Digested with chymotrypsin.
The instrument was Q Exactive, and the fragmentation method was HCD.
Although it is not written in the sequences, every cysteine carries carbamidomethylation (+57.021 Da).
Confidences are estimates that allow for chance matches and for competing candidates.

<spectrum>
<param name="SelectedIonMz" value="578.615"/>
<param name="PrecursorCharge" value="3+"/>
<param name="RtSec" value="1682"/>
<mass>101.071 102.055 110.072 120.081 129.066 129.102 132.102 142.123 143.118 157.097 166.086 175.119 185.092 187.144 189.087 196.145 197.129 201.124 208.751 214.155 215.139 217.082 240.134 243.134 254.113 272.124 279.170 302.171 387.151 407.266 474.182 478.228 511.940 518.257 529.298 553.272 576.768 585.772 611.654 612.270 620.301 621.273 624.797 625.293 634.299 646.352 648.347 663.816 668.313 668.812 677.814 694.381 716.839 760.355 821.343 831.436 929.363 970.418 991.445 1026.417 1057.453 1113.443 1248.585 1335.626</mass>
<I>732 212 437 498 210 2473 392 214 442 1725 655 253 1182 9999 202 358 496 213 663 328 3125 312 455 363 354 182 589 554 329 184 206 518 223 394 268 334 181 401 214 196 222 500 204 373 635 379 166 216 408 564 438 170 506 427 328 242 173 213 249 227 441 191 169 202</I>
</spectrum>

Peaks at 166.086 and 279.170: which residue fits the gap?
The residue mass of leucine or isoleucine (L/I) is 113.084, which matches the gap of 113.084.

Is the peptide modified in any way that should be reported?
No, nothing to report.

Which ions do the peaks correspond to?
166.086 → y1 +F
279.170 → y2 +I
407.266 → y3 +K
694.381 → y6 +GTE
831.436 → y7 +H
1248.585 → y11
624.797 → y11++
1335.626 → y12 +S
668.313 → y12++
716.839 → y13++ +P
478.228 → y13+++
760.355 → y14++ +S
215.139 → b2 +TL
302.171 → b3 +S
197.129 → b2-H2O
187.144 → a2
157.097 → internal-SP-CO
185.092 → internal-SP
201.124 → internal-LS
254.113 → internal-SPS-H2O
272.124 → internal-SPS
387.151 → internal-PSSD
474.182 → internal-PSSDS
101.071 → immonium Q
102.055 → immonium E
110.072 → immonium H
120.081 → immonium F
668.812 → y12++ iso1

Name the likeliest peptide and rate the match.
TLSPSSDSQHGTEKIF
Certainty: very strong